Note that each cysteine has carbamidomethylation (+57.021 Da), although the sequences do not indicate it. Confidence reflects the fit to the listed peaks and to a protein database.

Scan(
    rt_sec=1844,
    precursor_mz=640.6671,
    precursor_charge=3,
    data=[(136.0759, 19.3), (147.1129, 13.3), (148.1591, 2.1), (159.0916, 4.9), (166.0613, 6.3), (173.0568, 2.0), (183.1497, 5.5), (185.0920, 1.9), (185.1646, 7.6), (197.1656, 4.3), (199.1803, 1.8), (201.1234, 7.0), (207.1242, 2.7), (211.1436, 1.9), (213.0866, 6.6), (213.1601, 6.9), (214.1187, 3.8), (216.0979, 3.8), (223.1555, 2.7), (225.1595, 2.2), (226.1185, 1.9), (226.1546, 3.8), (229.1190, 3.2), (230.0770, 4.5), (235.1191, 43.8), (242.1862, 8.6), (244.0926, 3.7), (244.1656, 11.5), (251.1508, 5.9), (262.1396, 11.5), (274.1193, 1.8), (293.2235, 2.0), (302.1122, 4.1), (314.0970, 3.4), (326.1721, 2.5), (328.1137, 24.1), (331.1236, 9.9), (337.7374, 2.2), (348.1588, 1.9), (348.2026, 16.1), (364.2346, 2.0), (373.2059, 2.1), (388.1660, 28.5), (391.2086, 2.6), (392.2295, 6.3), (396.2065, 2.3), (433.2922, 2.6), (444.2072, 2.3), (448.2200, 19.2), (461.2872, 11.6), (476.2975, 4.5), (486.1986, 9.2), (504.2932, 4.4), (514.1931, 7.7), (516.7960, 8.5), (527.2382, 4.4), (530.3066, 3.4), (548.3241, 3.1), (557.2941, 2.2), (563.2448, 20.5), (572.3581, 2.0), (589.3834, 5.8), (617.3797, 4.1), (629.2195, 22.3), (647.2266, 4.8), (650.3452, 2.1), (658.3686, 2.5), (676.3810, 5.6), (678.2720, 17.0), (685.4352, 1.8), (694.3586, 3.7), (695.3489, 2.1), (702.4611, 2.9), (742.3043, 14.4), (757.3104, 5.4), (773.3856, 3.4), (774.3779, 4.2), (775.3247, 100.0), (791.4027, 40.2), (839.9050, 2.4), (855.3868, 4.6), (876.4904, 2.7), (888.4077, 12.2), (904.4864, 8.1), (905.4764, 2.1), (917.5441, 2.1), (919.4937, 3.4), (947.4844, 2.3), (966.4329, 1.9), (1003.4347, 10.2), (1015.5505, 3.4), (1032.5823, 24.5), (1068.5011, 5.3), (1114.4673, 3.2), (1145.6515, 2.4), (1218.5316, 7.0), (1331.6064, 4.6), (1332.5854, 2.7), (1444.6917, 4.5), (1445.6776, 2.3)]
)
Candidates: {"LKPHLLSQDLPDDWDK": "almost certain"}
PTMs: none
Calculated monoisotopic mass: 1918.9789 Da
Share of listed intensity explained: 68%
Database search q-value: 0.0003
Residues whose order the peaks leave open: L1-K2, P3-H4, S7-Q8
Peak identities:
y6 775.3247
int PH 235.1191
y6^2 388.1660
b9 1032.5823
int PDD 328.1137
int PDDWD 629.2195
y4 563.2448
y3 448.2200
y5 678.2720
int PHL 348.2026
y1 147.1129
y7 888.4077
int PHLL 461.2872
y2 262.1396
y8 1003.4347
y5-17^2 331.1236
b2 242.1862
b9^2 516.7960
int PDDW 514.1931
y10 1218.5316
int LS 201.1234
int PD 213.0866
int HL 251.1508
b5 589.3834
int PHLLSQ 676.3810
int LP-28 183.1497
y6-18 757.3104
immonium W 159.0916
y11 1331.6064
y12 1444.6917
b4 476.2975
int DW 302.1122
int KP 226.1546
y3-17^2 216.0979
int QD 244.0926
b9-17 1015.5505
y9-17 1114.4673
int DL 229.1190
b6 702.4611
int PH-28 207.1242
int HL-28 223.1555
int DLP 326.1721
y14^2 839.9050
int LSQD 444.2072
b2-17 225.1595
b5-17 572.3581
int HLL 364.2346
int PD-28 185.0920
int LP 211.1436
int DW-28 274.1193
b6-17 685.4352

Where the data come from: Taxon: Trichuris suis. Protein digestion was performed with trypsin. Mass spectrometer used: Q Exactive.